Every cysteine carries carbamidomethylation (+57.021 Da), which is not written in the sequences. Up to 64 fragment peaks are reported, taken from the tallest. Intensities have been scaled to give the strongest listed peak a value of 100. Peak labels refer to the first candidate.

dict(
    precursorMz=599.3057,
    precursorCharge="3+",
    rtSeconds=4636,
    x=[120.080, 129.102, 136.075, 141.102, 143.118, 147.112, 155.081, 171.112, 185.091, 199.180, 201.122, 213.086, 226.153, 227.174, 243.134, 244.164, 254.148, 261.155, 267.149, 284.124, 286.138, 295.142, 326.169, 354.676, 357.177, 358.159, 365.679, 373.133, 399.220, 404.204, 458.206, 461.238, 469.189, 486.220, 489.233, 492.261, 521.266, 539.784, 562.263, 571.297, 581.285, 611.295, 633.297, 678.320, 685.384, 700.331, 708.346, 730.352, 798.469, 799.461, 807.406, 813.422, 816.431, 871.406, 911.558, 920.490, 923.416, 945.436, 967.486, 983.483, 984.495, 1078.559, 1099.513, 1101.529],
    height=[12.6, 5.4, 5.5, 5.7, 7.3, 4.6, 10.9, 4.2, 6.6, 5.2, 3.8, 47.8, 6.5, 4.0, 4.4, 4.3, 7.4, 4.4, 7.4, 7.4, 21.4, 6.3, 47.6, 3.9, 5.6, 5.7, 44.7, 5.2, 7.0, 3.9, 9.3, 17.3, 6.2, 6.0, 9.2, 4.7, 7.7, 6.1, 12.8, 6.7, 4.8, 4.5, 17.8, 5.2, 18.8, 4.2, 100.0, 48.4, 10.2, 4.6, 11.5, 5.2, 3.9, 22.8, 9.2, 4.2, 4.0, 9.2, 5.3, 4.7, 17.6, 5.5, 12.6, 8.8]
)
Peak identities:
120.08 → Imm-F
129.10 → y1-H2O
136.08 → Imm-Y
147.11 → y1
226.15 → y2-H2O
244.16 → y2
254.15 → internal PGV
267.15 → a2
284.12 → internal EPG
295.14 → b2
365.68 → y7²⁺
458.21 → b3
562.26 → y5
571.30 → b4
633.30 → y6
730.35 → y7
813.42 → b6
967.49 → b8
983.48 → y10
Proposed sequence: FFYLLEPGVPAGTCPK [confident, 99%]
Modifications: only the fixed ones
Calculated mass: 1794.9015 Da
Matched intensity: 30%
Cleavages seen: 10 of 15
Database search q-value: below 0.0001
Taxon: Homo sapiens
Likely co-fragmented peptide: VADALTNAVAHVDDMPNALSALSDLHAHK [z=5] - b2 171.11, b3 286.14, b4 357.18, y7 807.41, y8 920.49, y10 1078.56

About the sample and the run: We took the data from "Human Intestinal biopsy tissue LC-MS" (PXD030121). Origin (species): Homo sapiens. The sample: material: colon biopsy tissue; clinical group: severe ulcerative colitis; treatment: none (no infliximab history). Enzyme used for proteolysis: trypsin. Mass spectrometer Orbitrap Exploris 480, fragmentation HCD.